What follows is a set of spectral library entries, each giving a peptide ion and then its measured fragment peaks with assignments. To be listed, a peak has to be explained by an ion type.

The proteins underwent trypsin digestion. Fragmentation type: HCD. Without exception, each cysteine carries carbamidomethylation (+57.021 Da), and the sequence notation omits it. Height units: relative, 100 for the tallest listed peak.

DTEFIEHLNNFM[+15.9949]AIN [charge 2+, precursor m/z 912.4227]
(1578.712 14) b13
(1360.594 33) b11
(1213.545 34) b10
(1099.501 24) b9
(985.470 22) b8
(872.389 16) b7
(680.806 26) b11^2
(672.304 19) b11-NH3^2
(607.277 36) b10^2
(493.194 16) b4
(328.117 19) b3-H2O
(246.144 22) y2
(219.080 19) internal-M[+15.9949]A
(217.082 18) b2
(185.128 19) internal-AI
(157.134 21) internal-AI-CO
(133.061 40) y1
(120.081 100) immonium F
(110.072 23) immonium H
Confidence in the match: 99%

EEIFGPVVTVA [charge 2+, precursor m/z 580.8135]
(772.388 59) b7
(576.266 35) b5
(558.254 23) b5-H2O
(501.234 15) b4-H2O
(401.220 29) internal-FGPV
(372.175 30) b3
(354.167 47) b3-H2O
(353.219 21) internal-GPVV
(296.196 19) internal-PVV
(259.093 72) b2
(254.150 28) internal-GPV
(241.082 40) b2-H2O
(231.097 26) a2
(189.123 73) y2
(120.081 100) immonium F
Confidence in the match: 99%